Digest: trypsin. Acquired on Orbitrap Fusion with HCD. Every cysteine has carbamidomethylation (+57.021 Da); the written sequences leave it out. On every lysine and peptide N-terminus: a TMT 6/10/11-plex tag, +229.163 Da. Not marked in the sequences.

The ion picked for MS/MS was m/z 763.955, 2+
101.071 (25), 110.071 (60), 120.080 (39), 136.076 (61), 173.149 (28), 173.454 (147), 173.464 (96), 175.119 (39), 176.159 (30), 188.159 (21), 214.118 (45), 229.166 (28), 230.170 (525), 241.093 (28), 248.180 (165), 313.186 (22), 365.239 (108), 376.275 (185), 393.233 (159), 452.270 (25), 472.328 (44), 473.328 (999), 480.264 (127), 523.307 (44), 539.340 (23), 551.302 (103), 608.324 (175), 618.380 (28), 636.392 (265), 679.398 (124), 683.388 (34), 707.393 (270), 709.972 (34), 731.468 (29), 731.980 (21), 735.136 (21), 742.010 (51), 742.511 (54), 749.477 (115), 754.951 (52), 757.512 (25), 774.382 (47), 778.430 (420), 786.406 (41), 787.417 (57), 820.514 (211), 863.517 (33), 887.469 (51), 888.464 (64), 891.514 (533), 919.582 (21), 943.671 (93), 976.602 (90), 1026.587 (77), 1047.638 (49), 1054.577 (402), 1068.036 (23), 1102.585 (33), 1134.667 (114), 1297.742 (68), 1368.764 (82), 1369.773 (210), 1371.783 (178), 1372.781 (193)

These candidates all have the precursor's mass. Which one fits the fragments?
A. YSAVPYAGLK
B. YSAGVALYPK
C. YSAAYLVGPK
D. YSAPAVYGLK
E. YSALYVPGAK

B, that is, YSAGVALYPK. Ion matches (b and y): 7 for A, 17 for B, 10 for C, 7 for D and 8 for E.

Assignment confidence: 0.99
Peaks accounted for: 376.275 is y1; 473.328 is y2; 636.392 is y3; 749.477 is y4; 820.514 is y5; 919.582 is y6; 976.602 is y7; 1047.638 is y8; 1134.667 is y9; 393.233 is b1; 480.264 is b2; 551.302 is b3; 608.324 is b4; 707.393 is b5; 778.430 is b6; 891.514 is b7; 1054.577 is b8; 618.380 is y3-H2O; 731.468 is y4-H2O; 365.239 is a1; 452.270 is a2; 523.307 is a3; 679.398 is a5; 863.517 is a7; 1026.587 is a8; 754.951 is precursor-H2O++; 136.076 is immonium Y; 230.170 is whole tag